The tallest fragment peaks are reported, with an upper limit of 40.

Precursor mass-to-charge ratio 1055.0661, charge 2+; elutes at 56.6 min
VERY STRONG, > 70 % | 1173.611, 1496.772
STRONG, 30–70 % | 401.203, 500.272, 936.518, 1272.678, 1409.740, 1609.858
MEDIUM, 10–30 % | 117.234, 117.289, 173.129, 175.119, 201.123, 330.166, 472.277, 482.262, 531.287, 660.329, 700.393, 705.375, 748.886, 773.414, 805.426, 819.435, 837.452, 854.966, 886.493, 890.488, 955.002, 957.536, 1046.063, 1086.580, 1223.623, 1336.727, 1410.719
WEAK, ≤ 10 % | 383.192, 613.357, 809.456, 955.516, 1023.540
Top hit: SIEAVLSHVSEAIIEGLADR
Probability: 0.99
Matched intensity: 94%; Protein: Small ribosomal subunit protein uS2 (rpsB, F0RC28); Species: Cellulophaga lytica; Order not shown by the fragments: S1-I2, G16-D19
Fragment assignments:
y1 175.119
y5 531.287
y6 660.329
y7 773.414
y8 886.493
y9 957.536
y10 1086.580
y11 1173.611
y12 1272.678
y13 1409.740
y13(2+) 705.375
y14 1496.772
y14(2+) 748.886
y15 1609.858
y15(2+) 805.426
y16(2+) 854.966
y17(2+) 890.488
y18(2+) 955.002
b2 201.123
b3 330.166
b4 401.203
b5 500.272
b6 613.357
b7 700.393
b8 837.452
b9 936.518
b10 1023.540
b12 1223.623
b13 1336.727
b4-18 383.192
b5-18 482.262
b8-18 819.435
a2 173.129
a5 472.277
a8 809.456
precursor-18(2+) 1046.063

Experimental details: Organisms in this study: Cellulophaga lytica and Pseudosulfitobacter pseudonitzschiae. Experimental condition: material: cells from agar colonies; medium: RMAR agar (1.2% agar). enzyme=trypsin. Instrument: Orbitrap Exploris 480 (fragmentation by HCD).